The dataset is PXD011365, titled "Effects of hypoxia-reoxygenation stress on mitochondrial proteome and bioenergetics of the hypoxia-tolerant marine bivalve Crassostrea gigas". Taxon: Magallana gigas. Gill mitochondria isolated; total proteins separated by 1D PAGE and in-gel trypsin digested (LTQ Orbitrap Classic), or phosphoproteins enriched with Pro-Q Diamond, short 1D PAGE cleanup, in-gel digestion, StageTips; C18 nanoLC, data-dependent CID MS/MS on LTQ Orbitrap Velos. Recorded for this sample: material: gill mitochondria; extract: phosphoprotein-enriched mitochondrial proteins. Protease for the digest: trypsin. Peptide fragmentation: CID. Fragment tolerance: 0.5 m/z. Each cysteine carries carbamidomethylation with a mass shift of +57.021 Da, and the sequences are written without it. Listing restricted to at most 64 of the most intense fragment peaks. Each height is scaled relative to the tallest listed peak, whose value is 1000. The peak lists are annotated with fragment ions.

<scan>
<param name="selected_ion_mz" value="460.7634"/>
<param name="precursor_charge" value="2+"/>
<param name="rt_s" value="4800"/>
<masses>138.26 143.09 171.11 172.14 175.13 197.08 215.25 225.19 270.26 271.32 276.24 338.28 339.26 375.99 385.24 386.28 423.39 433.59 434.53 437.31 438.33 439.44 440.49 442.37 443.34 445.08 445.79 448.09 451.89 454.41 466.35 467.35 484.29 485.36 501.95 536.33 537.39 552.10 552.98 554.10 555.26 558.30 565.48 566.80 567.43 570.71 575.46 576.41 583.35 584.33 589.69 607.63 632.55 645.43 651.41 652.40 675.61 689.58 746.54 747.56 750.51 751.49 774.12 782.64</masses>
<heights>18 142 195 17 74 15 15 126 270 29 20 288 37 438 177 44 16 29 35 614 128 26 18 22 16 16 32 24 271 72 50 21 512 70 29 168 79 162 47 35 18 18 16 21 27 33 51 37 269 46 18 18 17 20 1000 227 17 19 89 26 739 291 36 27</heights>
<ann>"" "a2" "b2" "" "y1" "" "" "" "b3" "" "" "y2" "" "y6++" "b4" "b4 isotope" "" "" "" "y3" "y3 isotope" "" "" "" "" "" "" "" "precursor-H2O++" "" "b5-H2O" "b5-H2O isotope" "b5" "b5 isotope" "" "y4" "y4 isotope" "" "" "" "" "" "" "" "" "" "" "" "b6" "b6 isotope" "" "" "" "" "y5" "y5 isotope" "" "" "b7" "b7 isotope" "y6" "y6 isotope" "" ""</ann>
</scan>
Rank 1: GLVDVVYR, 99%
Molecular formula: C42H69N11O12
Theoretical neutral mass: 919.5127 Da
Share of listed intensity explained: 83%
Backbone bonds with an ion: 6 of 7
Order not shown by the fragments: G1-L2